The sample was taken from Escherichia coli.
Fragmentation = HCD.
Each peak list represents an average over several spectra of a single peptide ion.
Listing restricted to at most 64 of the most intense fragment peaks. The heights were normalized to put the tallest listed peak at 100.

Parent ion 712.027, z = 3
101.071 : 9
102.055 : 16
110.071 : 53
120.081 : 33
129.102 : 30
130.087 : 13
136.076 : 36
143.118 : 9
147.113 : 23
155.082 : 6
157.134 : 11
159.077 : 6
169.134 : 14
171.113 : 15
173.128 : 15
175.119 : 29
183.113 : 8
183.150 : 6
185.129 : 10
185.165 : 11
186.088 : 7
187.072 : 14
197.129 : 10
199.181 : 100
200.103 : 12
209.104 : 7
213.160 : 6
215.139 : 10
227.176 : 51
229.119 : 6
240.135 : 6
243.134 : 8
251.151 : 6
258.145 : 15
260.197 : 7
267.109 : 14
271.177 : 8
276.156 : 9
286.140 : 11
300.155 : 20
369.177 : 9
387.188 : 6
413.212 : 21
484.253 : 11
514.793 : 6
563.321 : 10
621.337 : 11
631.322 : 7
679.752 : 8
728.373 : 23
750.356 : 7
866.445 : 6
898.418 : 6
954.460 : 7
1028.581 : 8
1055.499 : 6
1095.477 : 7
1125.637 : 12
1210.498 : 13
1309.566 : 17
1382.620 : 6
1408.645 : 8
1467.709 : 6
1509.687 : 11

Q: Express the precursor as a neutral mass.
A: That works out to 2133.059 Da: (m/z − 1.00728) × 3.

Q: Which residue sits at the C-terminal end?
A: K = lysine.

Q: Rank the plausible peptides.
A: ILIGEVTVVDESEPFAHEK, carrying a sodium ion in place of a proton (+21.982 Da) at an undetermined site 99%

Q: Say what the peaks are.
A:
* 102.055 = Imm-E
* 110.071 = Imm-H
* 120.081 = Imm-F
* 129.102 = y1-H2O
* 130.087 = y1-NH3
* 143.118 = int. IG-CO
* 147.113 = y1
* 159.077 = int. GE-CO
* 171.113 = int. IG
* 187.072 = int. GE
* 199.181 = a2
* 209.104 = int. AH
* 227.176 = b2
* 229.119 = int. EV
* 258.145 = y2-H2O
* 267.109 = int. HE
* 276.156 = y2
* 286.140 = int. GEV
* 300.155 = int. IGE
* 387.188 = int. GEVT
* 413.212 = y3
* 484.253 = y4
* 631.322 = y5
* 728.373 = y6
* 954.460 = y17(2+)
* 1095.477 = y9
* 1210.498 = y10
* 1309.566 = y11
* 1408.645 = y12
* 1509.687 = y13